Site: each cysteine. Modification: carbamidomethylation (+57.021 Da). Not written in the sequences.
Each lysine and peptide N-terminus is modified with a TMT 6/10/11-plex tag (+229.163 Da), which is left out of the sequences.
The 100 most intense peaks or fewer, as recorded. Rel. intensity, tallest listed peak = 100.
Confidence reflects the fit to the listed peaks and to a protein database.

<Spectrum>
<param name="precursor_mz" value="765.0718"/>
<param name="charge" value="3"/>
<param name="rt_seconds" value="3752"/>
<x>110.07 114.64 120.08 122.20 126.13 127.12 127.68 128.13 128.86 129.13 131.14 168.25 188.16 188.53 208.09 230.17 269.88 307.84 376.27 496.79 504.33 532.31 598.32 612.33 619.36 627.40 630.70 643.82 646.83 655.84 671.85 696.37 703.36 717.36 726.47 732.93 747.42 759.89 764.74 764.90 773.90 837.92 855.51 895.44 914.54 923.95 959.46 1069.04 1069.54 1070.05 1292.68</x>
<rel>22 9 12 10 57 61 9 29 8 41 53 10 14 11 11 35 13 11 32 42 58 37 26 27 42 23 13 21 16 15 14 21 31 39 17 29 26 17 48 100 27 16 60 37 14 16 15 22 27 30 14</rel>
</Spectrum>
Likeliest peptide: QEREPVGTCFLQDGAK
Match probability: 0.90
Elemental formula: C93[13C]8H163N25[15N]2O31S | Calculated mass: 2292.1938 Da | Matched intensity: 44% | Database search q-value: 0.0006 | From protein: Integrin subunit alpha V (ITGAV, A0ABI7YCS4) | Position in protein: 149-164 | Taxon: Felis catus | Measured neutral mass: 2292.194 Da | Order taken from the database: Q1-C9
Fragment assignments: 127.12 reporter, 504.33 y3, 126.13 reporter, 131.14 reporter, 619.36 y4, 129.13 reporter, 717.36 b10++, 895.44 b13++, 230.17 tag ion, 376.27 y1, 128.13 reporter, 773.90 b11++, 747.42 y5, 643.82 b9++, 923.95 b14++, 837.92 b12++, 959.46 b15++, 120.08 Imm-F

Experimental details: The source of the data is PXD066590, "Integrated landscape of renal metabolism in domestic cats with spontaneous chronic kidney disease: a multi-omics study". The sample comes from Felis catus. Recorded for this sample: material: kidney cortex. Protein cleavage by trypsin. The mass spectrometer used for acquisition was Orbitrap Fusion Lumos.